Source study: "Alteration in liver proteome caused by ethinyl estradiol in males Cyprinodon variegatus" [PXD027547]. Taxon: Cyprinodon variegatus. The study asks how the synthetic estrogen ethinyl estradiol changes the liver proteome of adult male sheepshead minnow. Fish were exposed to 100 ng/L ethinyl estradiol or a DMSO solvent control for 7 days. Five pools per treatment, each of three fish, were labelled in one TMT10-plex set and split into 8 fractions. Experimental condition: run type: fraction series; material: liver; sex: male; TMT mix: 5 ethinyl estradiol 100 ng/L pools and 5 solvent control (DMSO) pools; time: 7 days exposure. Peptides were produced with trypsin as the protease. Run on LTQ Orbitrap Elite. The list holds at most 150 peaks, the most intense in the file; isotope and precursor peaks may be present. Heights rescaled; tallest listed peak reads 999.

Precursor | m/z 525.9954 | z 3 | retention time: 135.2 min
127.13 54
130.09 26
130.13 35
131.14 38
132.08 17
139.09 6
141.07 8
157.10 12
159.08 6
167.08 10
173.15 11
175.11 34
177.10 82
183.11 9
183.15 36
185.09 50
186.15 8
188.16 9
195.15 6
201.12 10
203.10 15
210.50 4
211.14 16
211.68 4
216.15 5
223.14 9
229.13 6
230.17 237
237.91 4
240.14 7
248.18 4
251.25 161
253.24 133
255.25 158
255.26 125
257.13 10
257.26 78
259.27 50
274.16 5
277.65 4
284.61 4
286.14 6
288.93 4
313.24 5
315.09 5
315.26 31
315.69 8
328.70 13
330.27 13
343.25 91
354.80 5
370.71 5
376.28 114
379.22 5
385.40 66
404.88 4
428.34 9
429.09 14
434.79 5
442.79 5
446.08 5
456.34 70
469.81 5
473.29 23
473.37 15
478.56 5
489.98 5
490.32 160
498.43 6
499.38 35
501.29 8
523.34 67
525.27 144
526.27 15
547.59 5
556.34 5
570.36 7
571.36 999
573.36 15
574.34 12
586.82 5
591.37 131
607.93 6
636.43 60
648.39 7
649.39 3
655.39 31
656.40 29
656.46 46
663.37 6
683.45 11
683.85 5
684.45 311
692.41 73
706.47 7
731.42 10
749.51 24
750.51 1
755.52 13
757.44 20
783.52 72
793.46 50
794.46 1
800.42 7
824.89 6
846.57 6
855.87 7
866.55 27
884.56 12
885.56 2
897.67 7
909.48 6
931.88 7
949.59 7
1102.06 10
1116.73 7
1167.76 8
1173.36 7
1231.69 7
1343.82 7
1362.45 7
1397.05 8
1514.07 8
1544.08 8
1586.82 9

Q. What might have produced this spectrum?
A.
* [TMT6plex]-LLDIVTTTNK[TMT6plex] (firm, 99%)

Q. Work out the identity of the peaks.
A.
| m/z | ion |
|---|---|
| 127.13 | reporter |
| 130.13 | reporter |
| 131.14 | reporter |
| 175.11 | int TT-CO |
| 183.11 | int VT-H2O |
| 185.09 | int TT-H2O |
| 201.12 | int VT |
| 203.10 | int TT |
| 230.17 | tag ion |
| 315.26 | a1 |
| 343.25 | b1 |
| 376.28 | y1 |
| 428.34 | a2 |
| 456.34 | b2 |
| 473.29 | y2-NH3 |
| 490.32 | y2 |
| 571.36 | b3 |
| 573.36 | y3-H2O |
| 574.34 | y3-NH3 |
| 591.37 | y3 |
| 656.46 | a4 |
| 684.45 | b4 |
| 692.41 | y4 |
| 755.52 | a5 |
| 783.52 | b5 |
| 793.46 | y5 |
| 794.46 | y5 iso1 |
| 866.55 | b6-H2O |
| 884.56 | b6 |
| 885.56 | b6 iso1 |

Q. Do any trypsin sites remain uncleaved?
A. Count: 0.

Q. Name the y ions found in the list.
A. y1, y2, y3, y4 and y5.